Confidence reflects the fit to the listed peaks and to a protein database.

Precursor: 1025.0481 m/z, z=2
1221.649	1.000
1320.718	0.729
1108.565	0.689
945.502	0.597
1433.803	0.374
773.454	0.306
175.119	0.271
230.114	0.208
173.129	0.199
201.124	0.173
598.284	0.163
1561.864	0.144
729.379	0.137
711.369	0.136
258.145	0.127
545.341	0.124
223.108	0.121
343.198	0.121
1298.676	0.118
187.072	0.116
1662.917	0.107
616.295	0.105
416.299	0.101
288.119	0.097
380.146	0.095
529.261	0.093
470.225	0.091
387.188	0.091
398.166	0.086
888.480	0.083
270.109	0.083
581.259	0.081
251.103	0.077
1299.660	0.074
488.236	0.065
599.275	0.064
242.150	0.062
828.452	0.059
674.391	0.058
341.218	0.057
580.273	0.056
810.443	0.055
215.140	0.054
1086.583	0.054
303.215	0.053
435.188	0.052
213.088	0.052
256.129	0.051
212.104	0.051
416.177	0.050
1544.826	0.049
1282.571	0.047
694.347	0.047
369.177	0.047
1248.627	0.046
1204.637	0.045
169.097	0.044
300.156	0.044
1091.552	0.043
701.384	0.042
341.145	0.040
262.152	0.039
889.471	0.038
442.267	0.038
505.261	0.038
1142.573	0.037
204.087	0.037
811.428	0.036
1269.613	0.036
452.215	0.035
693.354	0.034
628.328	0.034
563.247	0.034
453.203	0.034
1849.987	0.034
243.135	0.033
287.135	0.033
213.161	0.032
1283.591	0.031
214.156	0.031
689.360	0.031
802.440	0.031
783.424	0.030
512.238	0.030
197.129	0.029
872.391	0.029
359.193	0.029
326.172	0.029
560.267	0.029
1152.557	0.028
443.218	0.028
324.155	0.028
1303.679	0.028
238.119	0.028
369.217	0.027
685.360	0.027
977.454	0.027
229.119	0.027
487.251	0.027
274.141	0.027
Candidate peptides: {"SLGETQLVLYGDVEELKR": "99%"}
Modifications: none; Chemical formula: C90H149N23O31; Precursor mass error: +1.3 ppm; Protein match: Cytoskeleton-associated protein 4 (CKAP4, Q07065); Position in protein: 474-491; Protein's organism: Homo sapiens; Order not fixed by the main ion series: S1-L2
Peak labels: 173.129 [a2], 175.119 [y1], 187.072 [internal GE], 201.124 [b2], 212.104 [internal TQ-H2O], 213.161 [internal LV], 214.156 [internal QL-CO], 215.140 [internal EL-CO], 229.119 [internal VE], 230.114 [internal TQ], 242.150 [internal QL], 243.135 [internal EL], 258.145 [b3], 270.109 [internal GET-H2O], 288.119 [internal GET], 300.156 [internal LGE], 303.215 [y2], 341.218 [internal QLV], 343.198 [internal TQL], 359.193 [a4], 369.177 [b4-H2O], 387.188 [b4], 416.177 [internal GETQ], 416.299 [y3], 435.188 [internal YGDV], 442.267 [internal TQLV], 470.225 [b5-H2O], 488.236 [b5], 545.341 [y4], 598.284 [b6-H2O], 616.295 [b6], 674.391 [y5], 701.384 [a7], 711.369 [b7-H2O], 729.379 [b7], 773.454 [y6], 810.443 [b8-H2O], 811.428 [b8-NH3], 828.452 [b8], 888.480 [y7], 945.502 [y8], 1086.583 [b10-H2O], 1108.565 [y9], 1221.649 [y10], 1320.718 [y11], 1433.803 [y12], 1544.826 [y13-NH3], 1561.864 [y13], 1662.917 [y14]

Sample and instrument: The sample analysed here came from Homo sapiens. The sample: strain: SW1353; material: isolated ribosomes (cytoplasmic fraction); treatment: control (medium refresh); time: 3 days; medium: DMEM high glucose with 10% fetal calf serum; extract: sucrose cushion ribosome pellet. The proteins were cleaved with trypsin. MS instrument: Q Exactive HF.